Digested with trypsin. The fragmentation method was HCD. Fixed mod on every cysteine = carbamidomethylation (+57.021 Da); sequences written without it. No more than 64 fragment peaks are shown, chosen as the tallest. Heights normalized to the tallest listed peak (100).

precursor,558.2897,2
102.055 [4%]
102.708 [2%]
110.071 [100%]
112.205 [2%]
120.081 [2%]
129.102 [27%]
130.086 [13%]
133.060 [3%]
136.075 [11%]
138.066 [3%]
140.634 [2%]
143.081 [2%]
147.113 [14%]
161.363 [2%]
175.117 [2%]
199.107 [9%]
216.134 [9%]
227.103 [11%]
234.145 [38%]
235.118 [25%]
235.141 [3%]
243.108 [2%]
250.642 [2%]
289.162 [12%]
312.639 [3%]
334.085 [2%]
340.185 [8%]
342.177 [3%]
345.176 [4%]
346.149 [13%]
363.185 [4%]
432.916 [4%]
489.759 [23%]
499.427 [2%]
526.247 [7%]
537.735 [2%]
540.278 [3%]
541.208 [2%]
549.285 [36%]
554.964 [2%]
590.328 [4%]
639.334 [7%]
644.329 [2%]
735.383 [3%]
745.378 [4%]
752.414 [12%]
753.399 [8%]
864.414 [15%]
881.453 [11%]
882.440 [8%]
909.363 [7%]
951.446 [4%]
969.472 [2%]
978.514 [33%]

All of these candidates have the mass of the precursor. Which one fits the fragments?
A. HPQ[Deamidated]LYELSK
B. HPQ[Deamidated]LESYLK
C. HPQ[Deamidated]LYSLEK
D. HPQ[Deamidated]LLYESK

Answer: D

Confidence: 0.99
Annotation: immonium E at 102.055; immonium H at 110.071; y1-H2O at 129.102; y1-NH3 at 130.086; immonium Y at 136.075; y1 at 147.113; internal PQ[Deamidated]-CO at 199.107; y2-H2O at 216.134; internal PQ[Deamidated] at 227.103; y2 at 234.145; b2 at 235.118; internal PQ[Deamidated]L at 340.185; y3-H2O at 345.176; b3-H2O at 346.149; y3 at 363.185; y8^2 at 489.759; y4 at 526.247; precursor-H2O^2 at 549.285; b5 at 590.328; y5 at 639.334; b6-H2O at 735.383; internal PQ[Deamidated]LLYE at 745.378; y6 at 752.414; b6 at 753.399; b7-H2O at 864.414; y7 at 881.453; b7 at 882.440; b8-H2O at 951.446; b8 at 969.472; y8 at 978.514